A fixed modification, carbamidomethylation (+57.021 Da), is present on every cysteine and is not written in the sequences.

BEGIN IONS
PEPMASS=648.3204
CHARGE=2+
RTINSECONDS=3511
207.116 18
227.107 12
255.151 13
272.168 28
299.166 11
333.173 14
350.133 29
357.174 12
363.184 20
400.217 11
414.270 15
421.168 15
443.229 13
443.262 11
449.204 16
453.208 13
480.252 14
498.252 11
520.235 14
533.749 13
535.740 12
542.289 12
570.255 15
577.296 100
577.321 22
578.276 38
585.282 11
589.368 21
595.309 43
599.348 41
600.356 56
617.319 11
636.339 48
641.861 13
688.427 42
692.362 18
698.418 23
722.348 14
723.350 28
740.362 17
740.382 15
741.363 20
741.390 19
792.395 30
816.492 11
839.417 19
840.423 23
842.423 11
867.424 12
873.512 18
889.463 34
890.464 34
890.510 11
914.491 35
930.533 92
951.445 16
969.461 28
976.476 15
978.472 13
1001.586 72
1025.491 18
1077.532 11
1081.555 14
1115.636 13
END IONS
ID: AFTSPTLNTMGR, 90%
PTMs: none
Formula: C55H90N16O18S
Calculated mass: 1294.6340 Da
Organism: Schizosaccharomyces pombe
Observed mass: 1294.626 Da
Residues the ladder does not order: A1-F2, T6-L7, N8-T9, M10-R12
Fragment assignments: 363.184: y3+, 578.276: y5+, 792.395: y7+, 889.463: y8+, 890.464: y8+ 13C, 976.476: y9+, 1077.532: y10+

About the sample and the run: Sample from Schizosaccharomyces pombe 927. Anti-cMyc immunoprecipitation from mitochondria (Mg2+), short SDS-PAGE migration, Coomassie staining, in-gel trypsin digestion; nanoElute C18 Aurora column 100 min gradient, timsTOF Pro PASEF DDA, m/z 100-1700. Conditions of this sample: material: mitochondria; extract: anti-cMyc immunoprecipitate. Peptides were produced with trypsin as the protease. Measurements were performed with timsTOF Pro as the instrument.